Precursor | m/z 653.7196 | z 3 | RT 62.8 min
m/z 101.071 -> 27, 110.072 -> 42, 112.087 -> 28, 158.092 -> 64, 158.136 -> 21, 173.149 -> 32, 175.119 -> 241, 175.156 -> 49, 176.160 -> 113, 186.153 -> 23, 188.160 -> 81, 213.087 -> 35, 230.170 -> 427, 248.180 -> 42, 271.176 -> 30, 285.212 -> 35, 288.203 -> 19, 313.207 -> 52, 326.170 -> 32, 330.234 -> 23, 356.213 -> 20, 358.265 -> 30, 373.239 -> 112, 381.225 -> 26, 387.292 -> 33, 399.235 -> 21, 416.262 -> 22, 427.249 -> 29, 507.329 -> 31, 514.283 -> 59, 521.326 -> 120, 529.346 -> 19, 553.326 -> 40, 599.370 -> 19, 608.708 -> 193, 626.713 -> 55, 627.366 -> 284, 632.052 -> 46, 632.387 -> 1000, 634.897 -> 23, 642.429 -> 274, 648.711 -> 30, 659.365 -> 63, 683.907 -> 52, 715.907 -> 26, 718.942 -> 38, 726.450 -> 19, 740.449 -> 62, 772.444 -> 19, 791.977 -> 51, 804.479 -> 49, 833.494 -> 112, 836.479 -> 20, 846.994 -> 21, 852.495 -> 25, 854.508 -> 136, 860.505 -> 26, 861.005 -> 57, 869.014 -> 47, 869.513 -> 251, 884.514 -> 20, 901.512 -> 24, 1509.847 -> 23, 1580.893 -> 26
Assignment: unidentified

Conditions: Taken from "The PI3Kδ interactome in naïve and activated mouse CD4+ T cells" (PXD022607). Source organism: Mus musculus. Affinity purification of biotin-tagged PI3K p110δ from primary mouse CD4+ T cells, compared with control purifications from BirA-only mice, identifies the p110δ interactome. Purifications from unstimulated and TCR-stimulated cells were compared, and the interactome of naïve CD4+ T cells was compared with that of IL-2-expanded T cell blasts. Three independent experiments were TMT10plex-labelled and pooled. The sample: material: CD4+ T cell blasts; extract: streptavidin affinity purification; mixed: p110δ-AviTag vs control pull-down, unstimulated vs TCR-stimulated. Protein digestion was performed with trypsin. Fragmentation was carried out by HCD, with Q Exactive Plus as the instrument.